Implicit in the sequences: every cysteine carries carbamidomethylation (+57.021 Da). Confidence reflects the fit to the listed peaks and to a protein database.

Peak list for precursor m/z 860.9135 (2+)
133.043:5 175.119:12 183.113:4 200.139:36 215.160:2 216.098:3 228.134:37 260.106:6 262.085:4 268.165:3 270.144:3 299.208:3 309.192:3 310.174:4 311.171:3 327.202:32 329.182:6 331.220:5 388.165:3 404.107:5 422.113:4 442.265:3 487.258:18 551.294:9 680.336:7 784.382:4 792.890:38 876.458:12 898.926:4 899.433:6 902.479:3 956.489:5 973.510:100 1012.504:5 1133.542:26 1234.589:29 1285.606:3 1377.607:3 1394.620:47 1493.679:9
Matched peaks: 133.043 imm C(cam) | 175.119 y1 | 200.139 a2 | 228.134 b2 | 260.106 int VC | 262.085 int CT | 299.208 a3 | 309.192 b3-18 | 310.174 b3-17 | 327.202 b3 | 404.107 int CTC-18 | 422.113 int CTC | 487.258 y9^2 | 551.294 y5 | 680.336 y6 | 876.458 y8 | 956.489 y9-17 | 973.510 y9 | 1133.542 y10 | 1234.589 y11 | 1394.620 y12 | 1493.679 y13
Match: NLVCTCPPVESFAAR
Reliability: 99%
Theoretical neutral mass: 1719.8073 Da
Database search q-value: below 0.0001
Source protein: Glycine dehydrogenase (decarboxylating) (gcvP, Q0RBX3)
Location: 1023-1037
Protein's organism: Frankia alni
Observed mass: 1719.812 Da
Order not shown by the fragments: N1-L2, P8-V9, S11-A14

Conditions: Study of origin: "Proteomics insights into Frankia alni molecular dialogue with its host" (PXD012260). Species sampled: Frankia alni ACN14a. Sample details: strain: ACN14a. The enzyme used for digestion was trypsin. Data were collected on Q Exactive.